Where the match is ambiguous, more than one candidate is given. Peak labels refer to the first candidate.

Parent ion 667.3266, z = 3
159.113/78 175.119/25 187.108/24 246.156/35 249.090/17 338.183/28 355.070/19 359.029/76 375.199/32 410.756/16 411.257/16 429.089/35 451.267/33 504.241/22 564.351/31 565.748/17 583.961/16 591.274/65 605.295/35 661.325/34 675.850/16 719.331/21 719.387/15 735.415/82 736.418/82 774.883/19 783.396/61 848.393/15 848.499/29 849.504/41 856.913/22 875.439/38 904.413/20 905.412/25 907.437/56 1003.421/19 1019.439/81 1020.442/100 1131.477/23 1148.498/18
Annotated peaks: a2 159.113, b2 187.108, y16+++ 605.295, p-H2O+++ 661.325, y12++ 675.850, y14-NH3++ 774.883, y14++ 783.396, y15-NH3++ 848.393, y15++ 856.913, y16-CH4SO++ 875.439, y16++ 907.437
First choice: SVTM[+15.9949]QSISSSLKETM[+15.9949]NPK
Probability: 0.60
Observed mass: 1998.958 Da

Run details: Origin (species): Drosophila melanogaster. S2R+ cells depleted by dsRNA over 6 days, MG132 for 6 h before RIPA lysis; SILAC heavy/light lysates mixed 1:1, in-gel trypsin digestion, C18 StageTips; LC-MS/MS on Q Exactive Plus, MaxQuant quantification. The sample: strain: S2R+; material: cells; genotype: control knockdown (lacZ dsRNA). The proteins had been digested by trypsin. Spectra were recorded on Q Exactive Plus using HCD fragmentation.